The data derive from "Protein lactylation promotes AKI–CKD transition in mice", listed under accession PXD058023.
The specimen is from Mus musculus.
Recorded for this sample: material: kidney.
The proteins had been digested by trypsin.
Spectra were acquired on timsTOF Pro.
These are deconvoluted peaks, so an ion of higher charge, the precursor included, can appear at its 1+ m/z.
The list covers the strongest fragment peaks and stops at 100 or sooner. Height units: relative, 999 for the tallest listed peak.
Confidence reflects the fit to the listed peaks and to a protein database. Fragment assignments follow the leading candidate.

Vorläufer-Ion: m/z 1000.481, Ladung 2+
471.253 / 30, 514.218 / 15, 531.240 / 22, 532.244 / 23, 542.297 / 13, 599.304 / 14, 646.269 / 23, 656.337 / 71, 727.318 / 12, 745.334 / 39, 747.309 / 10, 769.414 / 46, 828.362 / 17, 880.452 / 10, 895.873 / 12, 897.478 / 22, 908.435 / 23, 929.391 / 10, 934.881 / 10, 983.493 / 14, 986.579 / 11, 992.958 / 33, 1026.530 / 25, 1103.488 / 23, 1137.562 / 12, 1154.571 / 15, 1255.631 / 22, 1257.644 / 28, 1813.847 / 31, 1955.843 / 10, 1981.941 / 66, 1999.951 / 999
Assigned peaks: 471.253 y3 +K(hib)TH; 542.297 y4 +A; 599.304 y5 +G; 656.337 y6 +G; 769.414 y7 +L; 897.478 y8 +Q; 1026.530 y9 +E; 1154.571 y10 +Q; 1255.631 y11 +T; 1813.847 y16; 531.240 b5; 646.269 b6 +D; 745.334 b7 +V; 1103.488 b10 +TQE; 880.452 y8-NH3; 1137.562 y10-NH3; 514.218 b5-NH3; 727.318 b7-H2O; 828.362 b8-H2O; 1999.951 prec
Peptide call: SVTNEDVTQEQLGGAK(hib)TH
Match confidence: good
Could also be: none found
PTMs: hydroxyisobutyrylation on K16 | Calculated monoisotopic mass: 1998.9494 Da | Bond coverage: 12 of 17 | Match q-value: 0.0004 | From protein: Propionyl-CoA carboxylase beta chain, mitochondrial (Pccb, Q99MN9) | Protein positions: 235-252 | Protein's organism: Mus musculus | Precursor neutral mass: 1998.947 Da | Cleavage: one end was not made by the enzyme